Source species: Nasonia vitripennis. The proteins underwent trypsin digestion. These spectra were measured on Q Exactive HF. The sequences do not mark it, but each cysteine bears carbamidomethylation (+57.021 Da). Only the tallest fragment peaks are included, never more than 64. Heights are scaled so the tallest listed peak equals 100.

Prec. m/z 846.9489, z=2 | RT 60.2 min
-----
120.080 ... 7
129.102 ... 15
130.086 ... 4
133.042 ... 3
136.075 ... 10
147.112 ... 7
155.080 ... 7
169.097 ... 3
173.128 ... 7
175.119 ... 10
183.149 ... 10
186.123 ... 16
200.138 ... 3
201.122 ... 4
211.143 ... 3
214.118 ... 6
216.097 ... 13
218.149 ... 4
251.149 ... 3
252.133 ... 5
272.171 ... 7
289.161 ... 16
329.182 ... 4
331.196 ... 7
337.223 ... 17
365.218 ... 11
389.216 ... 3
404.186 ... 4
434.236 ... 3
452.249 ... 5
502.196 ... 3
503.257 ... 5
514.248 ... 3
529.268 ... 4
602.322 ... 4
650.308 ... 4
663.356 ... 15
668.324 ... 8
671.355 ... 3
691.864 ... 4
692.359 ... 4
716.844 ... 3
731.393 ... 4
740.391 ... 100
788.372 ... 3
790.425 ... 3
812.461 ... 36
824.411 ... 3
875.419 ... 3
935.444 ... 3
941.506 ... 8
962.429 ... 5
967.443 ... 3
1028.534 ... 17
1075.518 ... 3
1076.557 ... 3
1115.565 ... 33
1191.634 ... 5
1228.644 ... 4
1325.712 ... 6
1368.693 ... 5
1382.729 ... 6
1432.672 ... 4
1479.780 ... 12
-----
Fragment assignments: 175.119 is y(1) | 289.161 is y(3) | 404.186 is y(4) | 503.257 is y(5) | 602.322 is y(6) | 812.461 is y(8) | 941.506 is y(9) | 1028.534 is y(10) | 1115.565 is y(11) | 1228.644 is y(12) | 1325.712 is y(13) | 663.356 is y(13)(2+) | 1382.729 is y(14) | 691.864 is y(14)(2+) | 1479.780 is y(15) | 740.391 is y(15)(2+) | 214.118 is b(2) | 731.393 is y(15)-H2O(2+) | 186.123 is a(2) | 155.080 is PG internal | 173.128 is IS-CO internal | 183.149 is PI-CO internal | 201.122 is IS internal | 211.143 is PI internal | 252.133 is PGP internal | 365.218 is PGPI internal | 452.249 is PGPIS internal | 514.248 is PISSE internal | 692.359 is y(14)(2+) M+1
Top candidate: NVPGPISSEPIVVDGGR [99%]
Elemental formula: C73H121N21O25
Calculated mass: 1691.8842 Da
Bonds covered: 13 of 16
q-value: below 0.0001
Observed mass: 1691.883 Da
Order not shown by the fragments: N1-V2, P10-I11